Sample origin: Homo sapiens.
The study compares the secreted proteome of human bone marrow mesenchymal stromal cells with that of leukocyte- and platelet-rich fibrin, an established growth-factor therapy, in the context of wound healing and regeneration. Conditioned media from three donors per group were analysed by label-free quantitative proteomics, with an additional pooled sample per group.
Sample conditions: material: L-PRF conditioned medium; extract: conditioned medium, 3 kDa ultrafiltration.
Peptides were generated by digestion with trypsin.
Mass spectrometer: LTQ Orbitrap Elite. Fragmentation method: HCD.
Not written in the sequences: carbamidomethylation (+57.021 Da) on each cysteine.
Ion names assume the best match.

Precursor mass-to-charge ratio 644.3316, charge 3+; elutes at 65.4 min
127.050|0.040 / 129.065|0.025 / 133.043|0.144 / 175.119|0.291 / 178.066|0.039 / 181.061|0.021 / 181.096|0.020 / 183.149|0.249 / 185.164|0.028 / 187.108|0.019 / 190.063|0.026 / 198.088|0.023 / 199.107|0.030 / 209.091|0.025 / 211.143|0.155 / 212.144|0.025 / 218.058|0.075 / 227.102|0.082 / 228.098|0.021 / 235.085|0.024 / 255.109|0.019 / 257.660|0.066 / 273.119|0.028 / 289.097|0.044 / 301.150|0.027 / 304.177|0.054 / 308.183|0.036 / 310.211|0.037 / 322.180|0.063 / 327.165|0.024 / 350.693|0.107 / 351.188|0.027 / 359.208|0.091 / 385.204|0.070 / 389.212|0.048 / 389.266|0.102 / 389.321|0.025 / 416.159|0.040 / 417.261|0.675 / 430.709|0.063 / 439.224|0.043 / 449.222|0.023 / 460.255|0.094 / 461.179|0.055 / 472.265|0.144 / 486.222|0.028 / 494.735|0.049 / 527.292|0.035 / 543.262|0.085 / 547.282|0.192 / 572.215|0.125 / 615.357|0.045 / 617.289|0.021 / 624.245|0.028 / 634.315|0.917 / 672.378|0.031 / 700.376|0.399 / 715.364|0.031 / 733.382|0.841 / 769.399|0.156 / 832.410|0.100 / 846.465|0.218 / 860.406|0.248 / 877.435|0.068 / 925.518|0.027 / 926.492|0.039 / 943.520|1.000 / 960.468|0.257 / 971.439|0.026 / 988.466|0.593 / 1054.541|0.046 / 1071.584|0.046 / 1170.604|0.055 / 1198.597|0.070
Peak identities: 133.04 (imm(C(cam))), 175.12 (y1), 183.15 (internal-LP-CO), 187.11 (internal-VS), 190.06 (internal-GC-CO), 199.11 (internal-PE-CO), 209.09 (internal-PE-H2O), 211.14 (internal-LP), 218.06 (internal-GC), 227.10 (internal-PE), 257.66 (b4++), 273.12 (y2-NH3), 289.10 (internal-CQ), 304.18 (b2), 310.21 (internal-PLV), 322.18 (b5++), 350.69 (b6++), 389.21 (y3), 389.27 (a3), 417.26 (b3), 430.71 (b7++), 460.26 (y4), 472.27 (y9++), 486.22 (b8-NH3++), 494.74 (b8++), 527.29 (y10-H2O++), 543.26 (b9++), 547.28 (y5), 572.22 (internal-PEGCQ), 617.29 (y6-NH3), 634.32 (y6), 672.38 (a6), 700.38 (b6), 715.36 (y7-H2O), 733.38 (y7), 832.41 (a7), 846.47 (y8), 860.41 (b7), 925.52 (y9-H2O), 926.49 (y9-NH3), 943.52 (y9), 960.47 (a8), 971.44 (b8-NH3), 988.47 (b8), 1054.54 (y10-NH3), 1071.58 (y10), 1170.60 (a10), 1198.60 (b10)
Top hit: RFLPEGCQPLVSSAVDR (secure, 99%)
Modified residues: only the fixed ones
Precursor error: -0.1 ppm
Share of listed intensity explained: 89%
Backbone bonds with an ion: 14 of 16
Precursor neutral mass: 1929.973 Da
Residues the ladder does not order: R1-F2, V15-D16